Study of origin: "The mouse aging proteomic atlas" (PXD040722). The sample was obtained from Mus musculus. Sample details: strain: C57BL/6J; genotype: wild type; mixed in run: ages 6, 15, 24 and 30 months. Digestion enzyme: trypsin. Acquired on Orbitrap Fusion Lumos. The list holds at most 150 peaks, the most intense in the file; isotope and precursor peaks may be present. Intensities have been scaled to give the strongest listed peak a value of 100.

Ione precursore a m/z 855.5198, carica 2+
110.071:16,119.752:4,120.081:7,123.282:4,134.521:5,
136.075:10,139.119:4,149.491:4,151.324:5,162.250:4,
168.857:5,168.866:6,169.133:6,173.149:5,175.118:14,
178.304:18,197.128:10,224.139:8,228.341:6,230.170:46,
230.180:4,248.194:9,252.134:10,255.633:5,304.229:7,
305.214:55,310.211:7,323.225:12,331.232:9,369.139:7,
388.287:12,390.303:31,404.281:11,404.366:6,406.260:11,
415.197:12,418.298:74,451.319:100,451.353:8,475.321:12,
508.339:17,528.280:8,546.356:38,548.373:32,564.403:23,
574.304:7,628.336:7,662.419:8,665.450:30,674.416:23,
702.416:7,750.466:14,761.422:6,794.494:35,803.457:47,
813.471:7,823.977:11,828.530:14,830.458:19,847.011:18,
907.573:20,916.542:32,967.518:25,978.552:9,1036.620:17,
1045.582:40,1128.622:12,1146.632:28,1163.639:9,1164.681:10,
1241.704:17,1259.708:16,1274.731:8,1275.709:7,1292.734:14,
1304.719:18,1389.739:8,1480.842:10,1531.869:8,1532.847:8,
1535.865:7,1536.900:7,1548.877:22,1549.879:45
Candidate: [TMTpro]-LQQEIETLK[TMTpro]
ID confidence: 99%
Close rivals: none
PTMs: a TMTpro tag on the N-terminus and a TMTpro tag on K9
Elemental formula: C64[13C]14H134N14[15N]4O23
Calculated mass: 1709.0220 Da
Mass error: +1.8 ppm
Intensity explained: 51%
Bond coverage: 8 of 8
Protein match: Coiled-coil domain-containing protein 93 (Ccdc93, Q7TQK5)
Protein positions: 414-422
Taxon: Mus musculus
Measured neutral mass: 1709.025 Da
Assigned peaks:
whole tag	305.21
a1	390.30
b1	418.30
y1	451.32
b2	546.36
y2	564.40
y3	665.45
b3	674.42
y4	794.49
b4	803.46
precursor-NH3++	847.01
y5	907.57
b5	916.54
y6	1036.62
b6	1045.58
b7-H2O	1128.62
b7	1146.63
y7	1164.68
b8-H2O	1241.70
b8	1259.71
y8-H2O	1274.73
y8-NH3	1275.71
y8	1292.73